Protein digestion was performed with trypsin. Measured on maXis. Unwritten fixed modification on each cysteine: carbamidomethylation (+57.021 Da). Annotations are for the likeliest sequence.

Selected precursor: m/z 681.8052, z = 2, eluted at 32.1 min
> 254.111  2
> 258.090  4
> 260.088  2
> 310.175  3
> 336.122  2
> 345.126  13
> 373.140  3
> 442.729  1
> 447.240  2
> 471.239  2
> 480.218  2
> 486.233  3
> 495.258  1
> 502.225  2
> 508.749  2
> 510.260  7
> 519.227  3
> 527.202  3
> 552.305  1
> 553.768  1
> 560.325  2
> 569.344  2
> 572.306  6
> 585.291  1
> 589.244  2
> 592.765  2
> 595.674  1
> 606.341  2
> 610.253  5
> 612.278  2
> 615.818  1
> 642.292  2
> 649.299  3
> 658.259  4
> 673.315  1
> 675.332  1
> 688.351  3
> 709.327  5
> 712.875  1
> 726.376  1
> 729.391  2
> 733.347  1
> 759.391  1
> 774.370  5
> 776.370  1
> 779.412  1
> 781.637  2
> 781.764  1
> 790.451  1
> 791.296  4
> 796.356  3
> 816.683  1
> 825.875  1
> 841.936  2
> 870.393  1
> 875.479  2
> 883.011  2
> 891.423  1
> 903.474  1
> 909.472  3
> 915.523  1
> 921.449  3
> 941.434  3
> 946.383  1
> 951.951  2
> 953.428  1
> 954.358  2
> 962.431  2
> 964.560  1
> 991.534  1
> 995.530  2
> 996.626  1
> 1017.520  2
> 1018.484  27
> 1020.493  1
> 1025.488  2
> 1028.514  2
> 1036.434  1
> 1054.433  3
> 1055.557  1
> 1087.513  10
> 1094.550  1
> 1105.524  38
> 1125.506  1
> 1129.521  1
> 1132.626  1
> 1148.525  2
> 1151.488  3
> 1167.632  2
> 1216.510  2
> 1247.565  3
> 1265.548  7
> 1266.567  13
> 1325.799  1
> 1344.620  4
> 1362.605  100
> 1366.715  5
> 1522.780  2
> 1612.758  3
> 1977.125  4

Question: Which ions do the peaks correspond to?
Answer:
- y2 +YK, 310.175
- y4 +YV, 572.306
- y6 +SD, 774.370
- y7 +F, 921.449
- y8 +P, 1018.484
- y9 +S, 1105.524
- y10 +C, 1265.548
- b2 +PC, 258.090
- b3 +S, 345.126
- b5 +PF, 589.244
- b7 +SD, 791.296
- b8 +Y, 954.358
- b10 +VY, 1216.510
- y9-H2O, 1087.513
- y10-H2O, 1247.565
- b6-H2O, 658.259
- precursor, 1362.605
- int. PFSDY, 610.253

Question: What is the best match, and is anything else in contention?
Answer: PCSPFSDYVYK (prob. 0.99)

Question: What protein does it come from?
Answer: Dihydropyrimidinase-related protein 3 (DPYSL3, Q14195), residues 470 to 480.